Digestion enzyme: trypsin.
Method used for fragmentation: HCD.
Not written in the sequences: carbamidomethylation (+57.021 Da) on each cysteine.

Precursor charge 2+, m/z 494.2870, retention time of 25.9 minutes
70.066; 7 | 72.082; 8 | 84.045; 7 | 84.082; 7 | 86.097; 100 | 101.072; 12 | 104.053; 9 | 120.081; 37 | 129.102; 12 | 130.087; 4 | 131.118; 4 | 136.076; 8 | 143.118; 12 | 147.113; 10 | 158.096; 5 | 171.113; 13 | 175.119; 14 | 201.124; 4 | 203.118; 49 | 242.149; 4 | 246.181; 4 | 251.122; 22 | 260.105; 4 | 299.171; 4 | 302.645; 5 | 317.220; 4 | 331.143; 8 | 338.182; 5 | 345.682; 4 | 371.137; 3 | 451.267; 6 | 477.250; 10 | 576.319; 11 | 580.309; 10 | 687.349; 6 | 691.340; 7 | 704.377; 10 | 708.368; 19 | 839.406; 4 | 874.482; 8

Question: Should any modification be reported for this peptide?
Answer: None to report.

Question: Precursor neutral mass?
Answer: 986.559 Da, calculated as (m/z − 1.00728) × 2.

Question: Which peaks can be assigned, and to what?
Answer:
imm. V: 72.082
imm. Q-NH3: 84.045
imm. K-NH3: 84.082
imm. L/I: 86.097
imm. Q: 101.072
y1-H2O: 129.102
y1-NH3: 130.087
a2: 143.118
y1: 147.113
b2: 171.113
internal-LQ: 242.149
y2: 246.181
internal-VC: 260.105
internal-GLQ: 299.171
y3: 317.220
internal-VCA: 331.143
y4: 477.250
y5: 576.319
y6-NH3: 687.349
y6: 704.377
y8: 874.482

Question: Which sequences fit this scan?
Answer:
- LGLQVCAVK, 99%
Looks chimeric with: FMQELYR (2+), giving y1 175.119, y2 338.182, y3 451.267, y4 580.309, y5 708.368, y6 839.406